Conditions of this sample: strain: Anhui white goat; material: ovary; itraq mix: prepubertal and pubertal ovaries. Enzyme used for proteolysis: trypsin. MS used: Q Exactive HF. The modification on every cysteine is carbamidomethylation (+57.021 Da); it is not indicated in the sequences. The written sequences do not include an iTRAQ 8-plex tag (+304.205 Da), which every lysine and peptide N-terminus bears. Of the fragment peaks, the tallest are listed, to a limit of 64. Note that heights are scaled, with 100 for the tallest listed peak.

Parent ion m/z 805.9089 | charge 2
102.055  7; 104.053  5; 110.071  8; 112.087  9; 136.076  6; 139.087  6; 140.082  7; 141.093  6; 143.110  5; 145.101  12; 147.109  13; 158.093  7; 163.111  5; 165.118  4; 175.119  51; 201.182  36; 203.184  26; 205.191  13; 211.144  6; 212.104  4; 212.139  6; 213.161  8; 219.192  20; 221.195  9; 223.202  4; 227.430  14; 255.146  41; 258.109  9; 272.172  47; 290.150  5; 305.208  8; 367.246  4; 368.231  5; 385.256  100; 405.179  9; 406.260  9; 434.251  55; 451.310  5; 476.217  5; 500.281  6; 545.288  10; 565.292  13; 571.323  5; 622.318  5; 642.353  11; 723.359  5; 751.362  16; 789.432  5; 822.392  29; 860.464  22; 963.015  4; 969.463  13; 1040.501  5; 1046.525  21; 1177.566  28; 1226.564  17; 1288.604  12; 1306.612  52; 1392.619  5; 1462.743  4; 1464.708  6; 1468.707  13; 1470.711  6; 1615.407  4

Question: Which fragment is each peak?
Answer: y1 (175.119), y2 (272.172), y3 (385.256), y4 (500.281), y5 (571.323), y6 (642.353), y7 (789.432), y8 (860.464), y10 (1046.525), y11 (1177.566), b1 (434.251), b2 (565.292), b3 (622.318), b4 (751.362), b5 (822.392), b6 (969.463), b7 (1040.501), b9 (1226.564), y1-NH3 (158.093), y2-NH3 (255.146), y3-H2O (367.246), y3-NH3 (368.231), a1 (406.260), a4 (723.359), internal IP (211.144), internal GEA (258.109), internal AFA (290.150), internal GEAF (405.179), Imm-E (102.055), Imm-M (104.053), Imm-R-NH3 (112.087)

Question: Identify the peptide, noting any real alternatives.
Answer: EMGEAFAADIPR (99%)

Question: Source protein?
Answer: AP-2 complex subunit alpha (AP2A1, A0A452G1E3), residues 142 to 153 (shared; other genes: 8).

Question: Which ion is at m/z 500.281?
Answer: The annotation at m/z 500.281 is y4, which stands for the last 4 residues (DIPR), charge 1+.

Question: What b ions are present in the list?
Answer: b1, b2, b3, b4, b5, b6, b7 and b9.

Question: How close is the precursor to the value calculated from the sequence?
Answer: The theoretical m/z is 805.9111, which gives an error of -2.8 ppm.